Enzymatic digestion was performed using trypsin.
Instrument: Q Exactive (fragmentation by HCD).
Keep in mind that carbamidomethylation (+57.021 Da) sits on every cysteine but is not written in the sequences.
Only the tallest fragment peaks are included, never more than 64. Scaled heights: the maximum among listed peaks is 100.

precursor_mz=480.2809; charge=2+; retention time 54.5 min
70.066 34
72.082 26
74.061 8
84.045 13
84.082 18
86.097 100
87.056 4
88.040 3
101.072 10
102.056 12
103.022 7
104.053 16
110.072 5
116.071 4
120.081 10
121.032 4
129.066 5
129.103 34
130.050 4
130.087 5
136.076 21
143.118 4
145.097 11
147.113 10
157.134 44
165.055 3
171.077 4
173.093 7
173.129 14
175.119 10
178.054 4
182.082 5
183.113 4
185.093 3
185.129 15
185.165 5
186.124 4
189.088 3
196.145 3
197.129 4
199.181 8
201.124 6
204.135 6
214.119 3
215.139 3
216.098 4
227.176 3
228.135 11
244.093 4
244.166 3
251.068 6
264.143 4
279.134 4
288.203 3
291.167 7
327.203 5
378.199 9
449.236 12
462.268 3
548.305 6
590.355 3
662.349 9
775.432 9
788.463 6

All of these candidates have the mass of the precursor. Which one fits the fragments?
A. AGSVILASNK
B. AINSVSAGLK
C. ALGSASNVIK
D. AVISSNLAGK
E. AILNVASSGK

E

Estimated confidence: high
Fragment matches: y1+ (147.11), y2+ (204.14), y3+ (291.17), y4+ (378.20), y5+ (449.24), y6+ (548.31), y7+ (662.35), y8+ (775.43), b2+ (185.13), y1-H2O+ (129.10), y1-NH3+ (130.09), y2-H2O+ (186.12), a2+ (157.13), internal-IL-CO (199.18), internal-NV (214.12), internal-IL (227.18), internal-LN (228.14), internal-LNV (327.20), Imm-V (72.08), Imm-K-NH3 (84.08), Imm-L/I (86.10), Imm-N (87.06)